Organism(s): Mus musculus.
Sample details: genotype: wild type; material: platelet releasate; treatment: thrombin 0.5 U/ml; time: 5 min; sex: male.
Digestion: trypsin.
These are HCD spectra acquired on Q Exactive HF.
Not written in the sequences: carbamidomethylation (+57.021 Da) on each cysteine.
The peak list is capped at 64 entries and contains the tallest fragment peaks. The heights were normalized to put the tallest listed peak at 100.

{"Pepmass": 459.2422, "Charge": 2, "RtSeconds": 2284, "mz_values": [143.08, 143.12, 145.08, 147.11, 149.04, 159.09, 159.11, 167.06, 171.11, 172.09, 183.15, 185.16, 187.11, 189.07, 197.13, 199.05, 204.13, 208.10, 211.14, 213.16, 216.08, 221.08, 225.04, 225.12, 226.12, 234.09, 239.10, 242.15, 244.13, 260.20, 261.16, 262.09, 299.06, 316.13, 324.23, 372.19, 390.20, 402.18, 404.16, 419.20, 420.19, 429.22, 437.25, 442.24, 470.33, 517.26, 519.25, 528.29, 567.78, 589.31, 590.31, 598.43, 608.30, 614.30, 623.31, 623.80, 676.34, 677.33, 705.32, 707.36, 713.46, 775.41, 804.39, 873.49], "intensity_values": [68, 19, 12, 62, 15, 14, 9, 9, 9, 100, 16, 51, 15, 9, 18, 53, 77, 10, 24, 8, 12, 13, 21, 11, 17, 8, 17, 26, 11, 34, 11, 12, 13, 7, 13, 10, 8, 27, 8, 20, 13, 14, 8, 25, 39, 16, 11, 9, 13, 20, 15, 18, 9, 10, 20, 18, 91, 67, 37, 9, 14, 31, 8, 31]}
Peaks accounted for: y1 147.11; y2 261.16; y3 390.20; y4 519.25; y5 705.32; y6 804.39; b2 213.16; b4 528.29; y2-NH3 244.13; y3-H2O 372.19; a2 185.16; immonium W 159.09
Call: LVWEENK 0.90
Modified residues: none
Mass error: +4.8 ppm
Bond coverage: 6 of 6
Organism: Mus musculus
Precursor neutral mass: 916.470 Da
Residues the ladder does not order: none